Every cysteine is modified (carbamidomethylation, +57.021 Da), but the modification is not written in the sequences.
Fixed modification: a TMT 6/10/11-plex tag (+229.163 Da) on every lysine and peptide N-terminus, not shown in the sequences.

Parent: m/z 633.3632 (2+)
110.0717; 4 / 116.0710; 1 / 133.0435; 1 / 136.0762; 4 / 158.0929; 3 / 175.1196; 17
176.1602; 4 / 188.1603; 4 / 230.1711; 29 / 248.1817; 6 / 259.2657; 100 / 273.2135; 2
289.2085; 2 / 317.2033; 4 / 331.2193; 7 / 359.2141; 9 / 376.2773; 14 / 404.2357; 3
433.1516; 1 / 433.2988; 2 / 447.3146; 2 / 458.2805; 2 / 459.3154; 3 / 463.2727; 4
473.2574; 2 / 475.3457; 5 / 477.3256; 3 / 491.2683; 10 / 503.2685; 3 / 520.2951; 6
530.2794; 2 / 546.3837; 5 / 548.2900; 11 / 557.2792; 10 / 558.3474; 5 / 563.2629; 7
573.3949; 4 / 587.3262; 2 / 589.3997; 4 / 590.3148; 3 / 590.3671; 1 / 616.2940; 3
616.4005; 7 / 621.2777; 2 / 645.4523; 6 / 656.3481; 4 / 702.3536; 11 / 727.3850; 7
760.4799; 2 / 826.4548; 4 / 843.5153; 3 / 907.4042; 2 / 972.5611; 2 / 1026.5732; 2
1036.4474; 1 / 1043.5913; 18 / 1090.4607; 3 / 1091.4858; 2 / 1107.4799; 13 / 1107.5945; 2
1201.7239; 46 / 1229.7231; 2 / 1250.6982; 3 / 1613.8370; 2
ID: EM(ox)DVAVK
How sure: strong
Modified residues: oxidation on M2; Molecular formula: C49[13C]8H98N10[15N]2O17S; Calculated monoisotopic mass: 1264.7103 Da; Precursor error: +1.2 ppm; Share of listed intensity explained: 23%; Backbone bonds with an ion: 6 of 6; Protein match: Regulator of sigma-W protease RasP (rasP, O31754); Position in protein: 251-257; Order not fixed by the main ion series: none
Matched peaks: 376.2773 y1; 475.3457 y2; 546.3837 y3; 645.4523 y4; 760.4799 y5; 359.2141 b1; 621.2777 b3; 843.5153 y6-CH4SO; 557.2792 b3-CH4SO; 656.3481 b4-CH4SO; 727.3850 b5-CH4SO; 826.4548 b6-CH4SO; 331.2193 a1; 230.1711 tag ion

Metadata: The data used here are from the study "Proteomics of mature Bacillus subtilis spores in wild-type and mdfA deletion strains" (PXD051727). Organism(s): Bacillus subtilis PY79. Sample details: strain: PY79; material: mature spores; extract: high pH reversed-phase peptide fraction; fraction: 1. Digestion of the proteins employed trypsin. Instrument for these spectra: Orbitrap Fusion.